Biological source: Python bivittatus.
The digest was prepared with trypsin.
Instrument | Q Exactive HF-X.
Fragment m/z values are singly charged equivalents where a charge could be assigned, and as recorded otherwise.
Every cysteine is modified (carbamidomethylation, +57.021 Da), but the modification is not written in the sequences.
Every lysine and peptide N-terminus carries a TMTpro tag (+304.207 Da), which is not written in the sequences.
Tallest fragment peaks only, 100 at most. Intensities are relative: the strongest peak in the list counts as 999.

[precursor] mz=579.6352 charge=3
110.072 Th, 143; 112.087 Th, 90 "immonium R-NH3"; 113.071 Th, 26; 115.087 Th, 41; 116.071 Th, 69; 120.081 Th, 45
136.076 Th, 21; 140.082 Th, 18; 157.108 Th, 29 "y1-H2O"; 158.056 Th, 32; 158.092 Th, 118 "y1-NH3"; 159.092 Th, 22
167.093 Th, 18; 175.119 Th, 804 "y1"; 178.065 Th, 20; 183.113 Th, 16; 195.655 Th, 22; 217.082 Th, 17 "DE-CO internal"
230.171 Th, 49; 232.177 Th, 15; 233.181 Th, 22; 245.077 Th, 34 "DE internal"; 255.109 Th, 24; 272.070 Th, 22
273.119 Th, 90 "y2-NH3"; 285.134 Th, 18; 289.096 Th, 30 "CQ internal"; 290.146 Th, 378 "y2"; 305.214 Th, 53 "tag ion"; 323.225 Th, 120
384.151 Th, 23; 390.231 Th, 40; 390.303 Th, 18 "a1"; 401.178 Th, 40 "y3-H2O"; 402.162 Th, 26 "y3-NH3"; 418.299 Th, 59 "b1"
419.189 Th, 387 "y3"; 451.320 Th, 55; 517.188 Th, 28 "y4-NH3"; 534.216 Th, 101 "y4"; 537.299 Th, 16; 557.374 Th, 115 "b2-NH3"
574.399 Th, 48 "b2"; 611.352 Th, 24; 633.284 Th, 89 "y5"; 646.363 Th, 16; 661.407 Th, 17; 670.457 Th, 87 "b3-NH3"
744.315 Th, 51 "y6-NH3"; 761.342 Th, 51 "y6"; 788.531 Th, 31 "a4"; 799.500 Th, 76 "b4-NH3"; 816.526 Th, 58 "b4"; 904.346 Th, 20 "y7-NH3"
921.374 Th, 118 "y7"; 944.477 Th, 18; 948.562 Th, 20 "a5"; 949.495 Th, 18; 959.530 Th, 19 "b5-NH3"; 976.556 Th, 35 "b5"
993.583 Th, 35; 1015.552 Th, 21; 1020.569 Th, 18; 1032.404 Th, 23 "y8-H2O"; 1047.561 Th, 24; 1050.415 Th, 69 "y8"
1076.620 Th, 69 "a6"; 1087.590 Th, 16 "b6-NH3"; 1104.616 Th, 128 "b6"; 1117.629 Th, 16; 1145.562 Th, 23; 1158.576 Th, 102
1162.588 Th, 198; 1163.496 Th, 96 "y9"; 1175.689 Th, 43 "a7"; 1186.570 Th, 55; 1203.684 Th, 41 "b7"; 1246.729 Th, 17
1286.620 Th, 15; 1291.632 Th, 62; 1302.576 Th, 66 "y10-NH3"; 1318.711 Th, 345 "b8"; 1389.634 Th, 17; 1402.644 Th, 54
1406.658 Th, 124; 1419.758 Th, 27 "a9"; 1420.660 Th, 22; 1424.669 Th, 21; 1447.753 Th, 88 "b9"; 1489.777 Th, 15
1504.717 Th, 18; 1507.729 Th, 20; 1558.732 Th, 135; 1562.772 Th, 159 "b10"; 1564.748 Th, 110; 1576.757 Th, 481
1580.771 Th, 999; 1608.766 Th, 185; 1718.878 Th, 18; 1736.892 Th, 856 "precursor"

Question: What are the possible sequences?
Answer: IRLECQVDEDR
Reliability: very high

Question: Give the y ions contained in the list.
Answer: y1, y2, y3, y4, y5, y6, y7, y8 and y9.